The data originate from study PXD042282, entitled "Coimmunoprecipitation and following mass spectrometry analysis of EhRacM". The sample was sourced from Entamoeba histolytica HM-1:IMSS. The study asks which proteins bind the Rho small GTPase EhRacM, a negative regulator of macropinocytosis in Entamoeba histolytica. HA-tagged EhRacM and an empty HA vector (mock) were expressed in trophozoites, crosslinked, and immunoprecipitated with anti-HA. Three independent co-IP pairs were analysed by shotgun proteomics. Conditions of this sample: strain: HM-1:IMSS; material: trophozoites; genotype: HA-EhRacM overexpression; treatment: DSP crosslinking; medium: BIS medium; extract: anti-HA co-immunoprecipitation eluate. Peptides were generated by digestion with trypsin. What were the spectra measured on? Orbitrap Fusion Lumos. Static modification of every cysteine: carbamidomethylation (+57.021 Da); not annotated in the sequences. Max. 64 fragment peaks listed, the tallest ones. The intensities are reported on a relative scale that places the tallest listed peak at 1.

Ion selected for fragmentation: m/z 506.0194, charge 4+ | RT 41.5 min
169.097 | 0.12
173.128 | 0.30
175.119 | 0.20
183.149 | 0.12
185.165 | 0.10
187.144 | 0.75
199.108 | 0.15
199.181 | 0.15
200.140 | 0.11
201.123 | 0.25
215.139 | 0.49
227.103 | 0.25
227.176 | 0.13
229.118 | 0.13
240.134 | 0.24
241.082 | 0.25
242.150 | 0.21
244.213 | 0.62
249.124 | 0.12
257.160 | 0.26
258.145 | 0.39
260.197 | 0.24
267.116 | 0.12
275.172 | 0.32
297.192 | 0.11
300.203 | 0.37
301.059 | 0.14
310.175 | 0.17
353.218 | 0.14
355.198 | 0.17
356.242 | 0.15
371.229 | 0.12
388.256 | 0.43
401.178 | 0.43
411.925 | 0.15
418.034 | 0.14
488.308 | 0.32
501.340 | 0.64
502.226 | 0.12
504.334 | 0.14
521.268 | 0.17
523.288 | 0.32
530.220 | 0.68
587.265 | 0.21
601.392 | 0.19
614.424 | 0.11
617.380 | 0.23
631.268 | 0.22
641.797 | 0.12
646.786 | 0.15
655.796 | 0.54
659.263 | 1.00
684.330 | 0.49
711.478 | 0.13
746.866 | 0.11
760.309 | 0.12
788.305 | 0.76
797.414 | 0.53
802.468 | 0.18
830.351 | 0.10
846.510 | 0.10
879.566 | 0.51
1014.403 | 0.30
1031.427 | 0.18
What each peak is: 275.17: y2; 388.26: y3; 501.34: y4; 614.42: y5; 711.48: y6; 356.24: y6++; 879.57: y8; 504.33: y9++; 617.38: y11++; 411.93: y11+++; 401.18: b3; 530.22: b4; 659.26: b5; 788.31: b6; 1014.40: b8; 655.80: b11++; 257.16: y2-H2O; 258.15: y2-NH3; 371.23: y3-NH3; 646.79: b11-H2O++; 502.23: a4; 631.27: a5; 760.31: a6; 169.10: internal PA; 199.11: internal EP-CO; 199.18: internal II-CO; 227.10: internal EP; 227.18: internal II; 242.15: internal IQ; 297.19: internal KPA; 355.20: internal PEK; 523.29: internal PEKPA
Peptide call: REDEEEPEKPAPIIIQK
Conf.: 0.99
Lower-ranked matches: n/a
Mods: none; Chemical formula: C88H145N23O31; Monoisotopic mass: 2020.0477 Da; Precursor mass error: +0.4 ppm; Intensity explained: 55%; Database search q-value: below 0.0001; Protein match: Ras-related protein Rab-7b (EHI_082070, A0A8U0WNY7); Residues: 177-193; Species: Entamoeba histolytica